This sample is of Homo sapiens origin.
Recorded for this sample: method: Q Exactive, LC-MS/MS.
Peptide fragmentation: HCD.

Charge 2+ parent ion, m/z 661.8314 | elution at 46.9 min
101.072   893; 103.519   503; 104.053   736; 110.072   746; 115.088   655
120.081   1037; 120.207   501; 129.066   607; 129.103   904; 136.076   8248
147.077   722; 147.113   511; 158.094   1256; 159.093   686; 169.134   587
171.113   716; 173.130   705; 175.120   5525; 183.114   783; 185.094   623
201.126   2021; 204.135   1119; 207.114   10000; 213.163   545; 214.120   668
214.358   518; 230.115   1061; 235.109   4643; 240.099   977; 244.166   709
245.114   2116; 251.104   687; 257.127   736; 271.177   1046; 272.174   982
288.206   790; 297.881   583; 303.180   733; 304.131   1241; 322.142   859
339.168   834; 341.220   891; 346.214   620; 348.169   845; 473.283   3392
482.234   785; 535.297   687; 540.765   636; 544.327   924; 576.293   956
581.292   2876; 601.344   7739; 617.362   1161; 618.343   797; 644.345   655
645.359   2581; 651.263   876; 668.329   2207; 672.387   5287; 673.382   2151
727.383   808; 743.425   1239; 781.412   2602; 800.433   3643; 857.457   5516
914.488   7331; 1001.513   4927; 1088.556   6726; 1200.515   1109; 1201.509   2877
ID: AYSSGGGAAGAGLAGR (confidence 99%)
Formula: C54H87N19O20 | Precursor mass error: +8.1 ppm | Matched intensity: 63% | Protein's organism: Homo sapiens | Precursor neutral mass: 1321.648 Da
Marked peaks:
| m/z | ion |
|---|---|
| 101.07 | internal GA-CO |
| 129.07 | internal GA |
| 136.08 | immonium Y |
| 158.09 | y1-NH3 |
| 171.11 | internal GL |
| 175.12 | y1 |
| 207.11 | a2 |
| 235.11 | b2 |
| 251.10 | internal YS |
| 257.13 | internal GGAA |
| 303.18 | y3 |
| 304.13 | b3-H2O |
| 322.14 | b3 |
| 473.28 | y5 |
| 544.33 | y6 |
| 601.34 | y7 |
| 651.26 | b8 |
| 672.39 | y8 |
| 743.43 | y9 |
| 800.43 | y10 |
| 857.46 | y11 |
| 914.49 | y12 |
| 1001.51 | y13 |
| 1088.56 | y14 |